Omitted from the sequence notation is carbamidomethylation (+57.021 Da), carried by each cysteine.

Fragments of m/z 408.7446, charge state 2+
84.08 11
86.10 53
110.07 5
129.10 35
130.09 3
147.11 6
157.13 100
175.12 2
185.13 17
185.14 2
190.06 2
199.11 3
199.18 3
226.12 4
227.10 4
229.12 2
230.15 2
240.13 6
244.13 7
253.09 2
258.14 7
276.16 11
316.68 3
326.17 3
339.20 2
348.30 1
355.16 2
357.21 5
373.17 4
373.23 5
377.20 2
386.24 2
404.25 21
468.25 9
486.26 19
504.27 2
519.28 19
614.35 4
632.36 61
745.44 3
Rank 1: AILDKEK
Reliability: 99%
Lower-ranked matches: none found
Mods: none | Formula: C36H65N9O12 | Cleavages seen: 6 of 6 | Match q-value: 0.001 | Measured neutral mass: 815.475 Da | Order not fixed by the main ion series: none
Marked peaks: 157.13 -> a2 | 632.36 -> y5 | 86.10 -> imm(L/I) | 129.10 -> y1-H2O | 404.25 -> y3 | 519.28 -> y4 | 486.26 -> internal LDKE | 185.13 -> b2 | 276.16 -> y2 | 84.08 -> imm(K-NH3) | 244.13 -> internal DK | 258.14 -> y2-H2O | 147.11 -> y1 | 357.21 -> internal LDK | 373.23 -> y6²⁺ | 614.35 -> y5-H2O | 373.17 -> internal DKE | 745.44 -> y6 | 130.09 -> y1-NH3 | 316.68 -> y5²⁺ | 229.12 -> internal LD | 355.16 -> internal DKE-H2O | 386.24 -> y3-H2O

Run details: Sample from Prevotella intermedia ATCC 25611 = DSM 20706. Sample details: strain: ATCC 25611. Enzyme: trypsin. MS used: Orbitrap Fusion Lumos.